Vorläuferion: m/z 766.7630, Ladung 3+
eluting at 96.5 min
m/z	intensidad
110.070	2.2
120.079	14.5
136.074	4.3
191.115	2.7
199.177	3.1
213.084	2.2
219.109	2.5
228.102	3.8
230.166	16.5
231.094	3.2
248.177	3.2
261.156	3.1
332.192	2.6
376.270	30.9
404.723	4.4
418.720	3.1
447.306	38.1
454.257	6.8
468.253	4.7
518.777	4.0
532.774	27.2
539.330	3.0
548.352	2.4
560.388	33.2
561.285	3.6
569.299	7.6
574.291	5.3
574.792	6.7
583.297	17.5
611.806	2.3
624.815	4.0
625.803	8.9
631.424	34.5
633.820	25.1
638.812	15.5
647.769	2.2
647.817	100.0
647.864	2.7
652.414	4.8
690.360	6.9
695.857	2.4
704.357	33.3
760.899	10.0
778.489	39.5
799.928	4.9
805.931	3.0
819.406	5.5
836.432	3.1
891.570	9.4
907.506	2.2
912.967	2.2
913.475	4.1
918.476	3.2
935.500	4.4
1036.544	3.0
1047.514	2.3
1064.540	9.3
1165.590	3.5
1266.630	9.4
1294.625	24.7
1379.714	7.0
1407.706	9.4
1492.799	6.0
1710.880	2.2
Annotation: imm. F 120.079, imm. Y 136.074, int. FA-CO 191.115, int. ET-H2O 213.084, int. FA 219.109, intact tag 230.166, int. ET 231.094, int. IF 261.156, int. IFA 332.192, y1 376.270, b5++ 418.720, y2 447.306, b6++ 468.253, b7++ 532.774, y3 560.388, b8-H2O++ 574.291, b8-H2O++ iso1 574.792, b8++ 583.297, y4 631.424, b9-H2O++ 638.812, b9++ 647.817, b10++ 704.357, b11++ 760.899, y5 778.489, b5-NH3 819.406, b5 836.432, y6 891.570, a6 907.506, b6-NH3 918.476, b6 935.500, a7 1036.544, b7-NH3 1047.514, b7 1064.540, b8 1165.590, a9 1266.630, b9 1294.625, a10 1379.714, b10 1407.706
Putative peptide: (tmt)-ARESYVETELIFALAK(tmt)
Estimated probability: 0.99
Other candidates: nothing close
PTMs: a TMT 6/10/11-plex tag on the N-terminus and a TMT 6/10/11-plex tag on K16 | Elemental formula: C100[13C]8H174N22[15N]2O30 | Monoisotopic mass: 2297.3037 Da | Mass error: -15.9 ppm | Explained intensity: 81% | Bonds covered: 11 of 15 | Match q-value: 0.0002 | Order not shown by the fragments: A1-Y5

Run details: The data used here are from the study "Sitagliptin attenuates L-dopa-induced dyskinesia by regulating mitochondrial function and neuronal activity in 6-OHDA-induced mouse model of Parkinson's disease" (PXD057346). The sample comes from Mus musculus. Digestion was done with trypsin. Mass spectrometer: Orbitrap Exploris 240. Fragmentation method: HCD.